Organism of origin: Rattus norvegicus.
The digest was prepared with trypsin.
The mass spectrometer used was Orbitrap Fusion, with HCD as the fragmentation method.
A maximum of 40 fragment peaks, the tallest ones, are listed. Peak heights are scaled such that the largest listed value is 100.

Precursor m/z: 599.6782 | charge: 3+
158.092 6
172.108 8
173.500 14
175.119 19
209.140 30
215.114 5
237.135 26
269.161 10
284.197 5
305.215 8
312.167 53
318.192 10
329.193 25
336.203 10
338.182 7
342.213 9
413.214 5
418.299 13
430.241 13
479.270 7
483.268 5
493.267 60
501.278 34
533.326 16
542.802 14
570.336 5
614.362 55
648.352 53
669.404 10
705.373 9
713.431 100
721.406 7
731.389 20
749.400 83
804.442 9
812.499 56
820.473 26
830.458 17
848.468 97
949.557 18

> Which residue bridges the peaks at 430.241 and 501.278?
Spacing 71.037 -> alanine (A), residue mass 71.037.

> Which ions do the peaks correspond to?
[(175.119, "y1+ +R"), (329.193, "y3+ +PG"), (430.241, "y4+ +T"), (501.278, "y5+ +A"), (614.362, "y6+ +I"), (713.431, "y7+ +V"), (812.499, "y8+ +V"), (949.557, "y9+ +H"), (418.299, "b1+ +(tmtpro)-L"), (533.326, "b2+ +D"), (648.352, "b3+ +D"), (749.400, "b4+ +T"), (848.468, "b5+ +V"), (493.267, "b6++ +H"), (542.802, "b7++ +V"), (158.092, "y1-NH3+"), (215.114, "y2-NH3+"), (312.167, "y3-NH3+"), (413.214, "y4-NH3+"), (483.268, "y5-H2O+"), (731.389, "b4-H2O+"), (830.458, "b5-H2O+"), (721.406, "a4+"), (820.473, "a5+"), (209.140, "VH-CO internal"), (237.135, "VH internal"), (284.197, "VIA internal"), (336.203, "VHV internal"), (338.182, "TVH internal"), (305.215, "whole tag")]

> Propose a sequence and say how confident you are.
{"(tmtpro)-LDDTVHVVIATPGR": "very strong"}

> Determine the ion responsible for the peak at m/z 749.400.
At m/z 749.400: b4+, corresponding to the first 4 residues (LDDT), charge 1+.

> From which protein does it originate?
Probable ATP-dependent RNA helicase DDX6 (Ddx6, D3ZD73), residues 212 to 225.

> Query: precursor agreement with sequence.
We calculate m/z 599.6778, so the error is +0.6 ppm.